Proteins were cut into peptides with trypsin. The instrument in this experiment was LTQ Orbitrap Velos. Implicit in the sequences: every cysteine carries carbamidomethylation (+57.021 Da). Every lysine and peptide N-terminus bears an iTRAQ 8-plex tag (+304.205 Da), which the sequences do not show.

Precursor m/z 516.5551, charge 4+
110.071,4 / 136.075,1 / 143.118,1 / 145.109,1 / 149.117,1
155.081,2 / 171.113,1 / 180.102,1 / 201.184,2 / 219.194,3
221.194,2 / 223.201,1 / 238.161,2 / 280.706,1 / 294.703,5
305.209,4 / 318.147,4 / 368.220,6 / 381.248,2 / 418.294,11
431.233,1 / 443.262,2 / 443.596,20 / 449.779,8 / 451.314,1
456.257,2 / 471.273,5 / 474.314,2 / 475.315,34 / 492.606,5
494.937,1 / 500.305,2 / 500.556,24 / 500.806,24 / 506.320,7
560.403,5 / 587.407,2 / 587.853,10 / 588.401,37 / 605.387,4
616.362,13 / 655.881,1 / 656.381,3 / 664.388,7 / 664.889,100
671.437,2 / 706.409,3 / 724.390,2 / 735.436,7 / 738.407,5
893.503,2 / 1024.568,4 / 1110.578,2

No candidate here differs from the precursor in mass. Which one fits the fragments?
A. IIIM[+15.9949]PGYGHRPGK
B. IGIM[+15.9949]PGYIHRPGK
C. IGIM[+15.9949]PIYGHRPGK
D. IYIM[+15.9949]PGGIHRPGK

The answer is IGIM[+15.9949]PGYIHRPGK, option B.

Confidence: firm
Assigned peaks:
- immonium H, 110.071
- immonium Y, 136.075
- int(GI-28), 143.118
- int(PG), 155.081
- int(GI), 171.113
- cleaved tag, 305.209
- int(GIM[+15.9949]), 318.147
- y4^2, 381.248
- b1, 418.294
- y9^3, 443.596
- y5^2, 449.779
- y1, 451.314
- b2, 475.315
- y10^3, 492.606
- prec-64^4, 500.556
- prec-64^4 13C, 500.806
- y6^2, 506.320
- a3, 560.403
- y7^2, 587.853
- b3, 588.401
- y3, 605.387
- y8^2, 616.362
- y9-17^2, 656.381
- y9^2, 664.889
- b4-64, 671.437
- y10-64^2, 706.409
- int(PGYIHR), 724.390
- b4, 735.436
- y10^2, 738.407